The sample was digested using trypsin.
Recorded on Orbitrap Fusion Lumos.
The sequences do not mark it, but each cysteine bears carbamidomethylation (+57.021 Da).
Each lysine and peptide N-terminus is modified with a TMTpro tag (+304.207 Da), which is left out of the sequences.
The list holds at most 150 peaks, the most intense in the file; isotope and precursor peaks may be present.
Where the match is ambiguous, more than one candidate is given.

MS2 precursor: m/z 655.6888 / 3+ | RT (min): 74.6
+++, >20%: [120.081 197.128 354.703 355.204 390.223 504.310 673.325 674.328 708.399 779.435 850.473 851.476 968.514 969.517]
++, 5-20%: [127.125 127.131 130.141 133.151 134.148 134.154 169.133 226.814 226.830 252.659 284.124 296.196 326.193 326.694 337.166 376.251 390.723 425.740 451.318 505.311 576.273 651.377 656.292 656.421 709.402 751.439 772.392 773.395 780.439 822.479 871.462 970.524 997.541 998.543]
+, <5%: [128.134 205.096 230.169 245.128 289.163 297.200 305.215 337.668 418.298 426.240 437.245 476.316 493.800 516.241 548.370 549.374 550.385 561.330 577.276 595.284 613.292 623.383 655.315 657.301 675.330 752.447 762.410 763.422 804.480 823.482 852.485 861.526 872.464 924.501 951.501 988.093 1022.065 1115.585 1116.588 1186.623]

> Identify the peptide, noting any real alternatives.
AQFGAAFPVVPGETGGR
Probability correct: 99%
Also possible: -

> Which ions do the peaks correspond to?
immonium F (120.081), reporter (127.125), reporter (127.131), reporter (128.134), reporter (130.141), reporter (133.151), reporter (134.148), reporter (134.154), int(PV-28) (169.133), int(PV) (197.128), int(FG) (205.096), int(FP) (245.128), int(PGE) (284.124), y3 (289.163), int(PVV) (296.196), int(PVV) 13C (297.200), cleaved tag (305.215), y7^2+ (337.166), y7^2+ 13C (337.668), b1 (376.251), a2 (476.316), b2 (504.310), b2 13C (505.311), y6 (576.273), y6 13C (577.276), a3 (623.383), b3 (651.377), y7 (673.325), y7 13C (674.328), y7 13C2 (675.330), b4 (708.399), b4 13C (709.402), a5 (751.439), a5 13C (752.447), b5-17 (762.410), y8 (772.392), y8 13C (773.395), b5 (779.435), b5 13C (780.439), a6 (822.479), a6 13C (823.482), b6 (850.473), b6 13C (851.476), b6 13C2 (852.485), y9 (871.462), y9 13C (872.464), y10 (968.514), y10 13C (969.517), y10 13C2 (970.524), b7 (997.541), b7 13C (998.543), y11 (1115.585), y11 13C (1116.588), y12 (1186.623)

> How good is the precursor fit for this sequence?
By calculation the m/z is 655.6886, which means an error of +0.3 ppm.

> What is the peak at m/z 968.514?
The peak at m/z 968.514 comes from y10, that is, the last 10 residues (PVVPGETGGR), charge 1+.

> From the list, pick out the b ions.
b1, b2, b3, b4, b5, b6 and b7.